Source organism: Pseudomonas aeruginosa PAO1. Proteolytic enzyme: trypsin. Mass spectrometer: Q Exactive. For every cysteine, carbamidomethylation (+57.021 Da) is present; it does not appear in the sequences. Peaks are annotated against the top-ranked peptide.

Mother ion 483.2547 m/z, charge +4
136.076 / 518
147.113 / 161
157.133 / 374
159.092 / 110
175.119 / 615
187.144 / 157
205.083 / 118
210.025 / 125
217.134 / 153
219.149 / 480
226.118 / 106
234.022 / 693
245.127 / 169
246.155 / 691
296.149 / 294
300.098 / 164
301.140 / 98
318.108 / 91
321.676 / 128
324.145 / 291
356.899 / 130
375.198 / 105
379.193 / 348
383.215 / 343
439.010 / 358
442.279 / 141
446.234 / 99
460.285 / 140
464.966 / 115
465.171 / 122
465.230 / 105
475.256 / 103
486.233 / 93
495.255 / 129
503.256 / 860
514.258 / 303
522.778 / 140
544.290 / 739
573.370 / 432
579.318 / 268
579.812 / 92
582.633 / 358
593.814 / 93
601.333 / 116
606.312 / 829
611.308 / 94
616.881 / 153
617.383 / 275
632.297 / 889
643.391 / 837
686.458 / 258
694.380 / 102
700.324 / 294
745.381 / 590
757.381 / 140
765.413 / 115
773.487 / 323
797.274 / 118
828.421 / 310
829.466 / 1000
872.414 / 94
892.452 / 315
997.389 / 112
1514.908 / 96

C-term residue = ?
Arginine (R)

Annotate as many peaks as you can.
ion	m/z
y1+	175.12
y2+	246.16
y3+	375.20
y4+	446.23
y5+	503.26
y6+	632.30
y7+	745.38
y8+	892.45
y9++	495.26
y14+++	544.29
y15+++	582.63
y16+++	606.31
y5-NH3+	486.23
a2+	157.13
int(DERL)	514.26

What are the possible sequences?
LADERLDKPFLEGAEAR
Assignment confidence: very high, 99%

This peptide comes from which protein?
Phosphoserine aminotransferase (serC, Q9HZ66), residues 303 to 319.

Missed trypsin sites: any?
1 missed: after R5.